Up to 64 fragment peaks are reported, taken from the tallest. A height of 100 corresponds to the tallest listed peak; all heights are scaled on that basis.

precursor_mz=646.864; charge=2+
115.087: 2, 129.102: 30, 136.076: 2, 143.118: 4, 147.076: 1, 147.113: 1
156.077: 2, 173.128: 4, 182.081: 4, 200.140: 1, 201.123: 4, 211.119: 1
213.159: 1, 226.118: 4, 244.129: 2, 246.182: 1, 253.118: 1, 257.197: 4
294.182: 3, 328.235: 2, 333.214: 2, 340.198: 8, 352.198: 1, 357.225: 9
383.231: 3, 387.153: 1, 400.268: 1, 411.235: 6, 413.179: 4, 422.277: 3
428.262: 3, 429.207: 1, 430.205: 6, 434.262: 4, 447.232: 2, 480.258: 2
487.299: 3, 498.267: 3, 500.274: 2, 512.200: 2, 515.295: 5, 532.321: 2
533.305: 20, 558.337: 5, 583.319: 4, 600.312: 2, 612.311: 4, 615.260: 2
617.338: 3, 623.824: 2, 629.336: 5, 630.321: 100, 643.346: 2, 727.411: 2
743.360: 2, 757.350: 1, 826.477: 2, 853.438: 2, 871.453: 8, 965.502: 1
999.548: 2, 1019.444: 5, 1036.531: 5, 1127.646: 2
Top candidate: KKAAEDLDKKF 90%
Mods: none; Calculated monoisotopic mass: 1291.7136 Da; Matched intensity: 11%; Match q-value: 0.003; Protein match: Large ribosomal subunit protein mL46 (mrpl-46, C0VXV6); Residues: 104-114
Fragment annotation:
ion	m/z
b8	871.45
y9	1036.53
b2	257.20
y2	294.18
y3	422.28
b9	999.55
b3	328.24
b6	643.35
b10	1127.65
b8-H2O	853.44
b9++	500.27
y8	965.50

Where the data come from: Source species: Caenorhabditis elegans. Sample conditions: strain: syp-4::ha(ie29); gfp::cosa-1(meIs8); genotype: HA-tagged SYP-4, GFP-tagged COSA-1; material: meiotic nuclei from germline; time: young adult (48 hours after L1); medium: peptone-enriched nematode growth medium with E. coli OP50; treatment: bait: anti-HA antibody (SYP-4::HA); extract: anti-HA immunoprecipitation, in-gel digestion. Cleavage enzyme: chymotrypsin.